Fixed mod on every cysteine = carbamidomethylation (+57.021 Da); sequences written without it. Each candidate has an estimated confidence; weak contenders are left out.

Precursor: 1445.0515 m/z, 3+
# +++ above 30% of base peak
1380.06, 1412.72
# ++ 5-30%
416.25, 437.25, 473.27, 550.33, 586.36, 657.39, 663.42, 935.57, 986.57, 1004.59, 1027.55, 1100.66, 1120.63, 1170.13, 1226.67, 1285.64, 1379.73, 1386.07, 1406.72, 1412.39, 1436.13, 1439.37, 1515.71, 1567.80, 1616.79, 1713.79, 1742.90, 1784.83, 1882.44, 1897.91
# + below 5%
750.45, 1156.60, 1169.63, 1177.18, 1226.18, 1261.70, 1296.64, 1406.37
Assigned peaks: none made
Candidate: unknown

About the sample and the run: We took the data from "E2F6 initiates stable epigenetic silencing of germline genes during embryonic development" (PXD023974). Sample organism: Mus musculus. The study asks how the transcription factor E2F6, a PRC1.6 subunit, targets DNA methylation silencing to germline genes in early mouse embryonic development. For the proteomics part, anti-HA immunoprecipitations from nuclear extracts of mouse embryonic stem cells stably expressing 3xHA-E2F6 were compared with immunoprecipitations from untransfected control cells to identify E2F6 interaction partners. Sample details: strain: E14TG2a embryonic stem cells; material: nuclear extract; genotype: 3xHA-E2F6 expressing; treatment: anti-HA immunoprecipitation. MS used: Q Exactive Plus.